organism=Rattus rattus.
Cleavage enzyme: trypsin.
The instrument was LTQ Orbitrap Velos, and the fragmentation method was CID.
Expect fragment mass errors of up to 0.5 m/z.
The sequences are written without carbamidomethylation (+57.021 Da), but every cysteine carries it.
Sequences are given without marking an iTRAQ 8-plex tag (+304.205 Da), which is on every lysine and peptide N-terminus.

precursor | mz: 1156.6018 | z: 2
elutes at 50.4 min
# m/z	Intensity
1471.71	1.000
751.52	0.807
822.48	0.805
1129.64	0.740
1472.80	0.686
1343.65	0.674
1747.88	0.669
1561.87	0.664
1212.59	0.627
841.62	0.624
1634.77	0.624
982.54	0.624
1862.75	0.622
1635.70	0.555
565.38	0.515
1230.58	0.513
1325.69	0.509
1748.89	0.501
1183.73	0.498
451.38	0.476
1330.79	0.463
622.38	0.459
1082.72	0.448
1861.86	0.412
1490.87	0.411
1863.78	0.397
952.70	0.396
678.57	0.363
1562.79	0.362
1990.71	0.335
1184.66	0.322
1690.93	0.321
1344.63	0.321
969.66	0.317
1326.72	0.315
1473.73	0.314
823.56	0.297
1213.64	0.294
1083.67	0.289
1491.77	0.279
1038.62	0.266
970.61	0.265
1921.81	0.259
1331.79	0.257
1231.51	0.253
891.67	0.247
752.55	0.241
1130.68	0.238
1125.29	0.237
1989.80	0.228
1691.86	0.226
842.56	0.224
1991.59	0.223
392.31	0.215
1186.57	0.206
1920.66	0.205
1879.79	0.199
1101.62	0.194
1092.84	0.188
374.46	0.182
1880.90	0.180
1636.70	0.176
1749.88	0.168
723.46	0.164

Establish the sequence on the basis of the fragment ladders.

For the precursor at m/z 1156.6018 in charge state 2+, the neutral mass is 2311.189 Da.

y series from the C-terminal end, starting value H2O + H+ (19.018):
y1 451.38: +432.36 = K(+304.21)
y2 565.38: +114.00 = N
y3 678.57: +113.19 = L/I
y4 841.62: +163.05 = Y
y5 969.66: +128.04 = Q
y6 1082.72: +113.06 = L/I
y7 1183.73: +101.01 = T
y8 1330.79: +147.06 = F
y9 1490.87: +160.08 = C(+57.02)
y10 1561.87: +71.00 = A
y11 1690.93: +129.06 = E
Taking the last y ion from MH+ leaves 621.27 = a gap consistent with M + W, after taking off the terminal +304.21

b ladder as read from the N-terminus, with a proton (1.007) as the base:
b1 392.31: +391.30 = S with the terminal +304.21
b3 622.38: +230.07 = a gap consistent with D + D, or E + T, or M + V
b4 751.52: +129.14 = E
b5 822.48: +70.96 = A
b6 982.54: +160.06 = C(+57.02)
b7 1129.64: +147.10 = F
b8 1230.58: +100.94 = T
b9 1343.65: +113.07 = L/I
b10 1471.71: +128.06 = Q
b11 1634.77: +163.06 = Y
b12 1747.88: +113.11 = L/I
b13 1861.86: +113.98 = N
From the final b ion to the whole peptide (MH+ minus water): 432.33 = K(+304.21)

Sequence with mass gaps: S[gap 230.07]EACFTLQYLNK. Any L could be I.

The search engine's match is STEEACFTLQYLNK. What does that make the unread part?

TE accounts for the 230.07 gap (calc. 230.090).
The peptide's calculated mass is 2311.198 Da.

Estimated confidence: very high
Fragment ions:
y1+ 451.38
y2+ 565.38
y3+ 678.57
y4+ 841.62
y5+ 969.66
y6+ 1082.72
y7+ 1183.73
y8+ 1330.79
y9+ 1490.87
y10+ 1561.87
y11+ 1690.93
b1+ 392.31
b3+ 622.38
b4+ 751.52
b5+ 822.48
b6+ 982.54
b7+ 1129.64
b8+ 1230.58
b9+ 1343.65
b10+ 1471.71
b11+ 1634.77
b12+ 1747.88
b13+ 1861.86
b8-H2O+ 1212.59
b9-H2O+ 1325.69
a4+ 723.46
a7+ 1101.62
b4+ 13C 752.55
y4+ 13C 842.56
y6+ 13C 1083.67
b7+ 13C 1130.68
y7+ 13C 1184.66
b8-H2O+ 13C 1213.64
b8+ 13C 1231.51
b9-H2O+ 13C 1326.72
y8+ 13C 1331.79
b9+ 13C 1344.63
b10+ 13C 1472.80
y9+ 13C 1491.77
y10+ 13C 1562.79
b11+ 13C 1635.70
y11+ 13C 1691.86
b12+ 13C 1748.89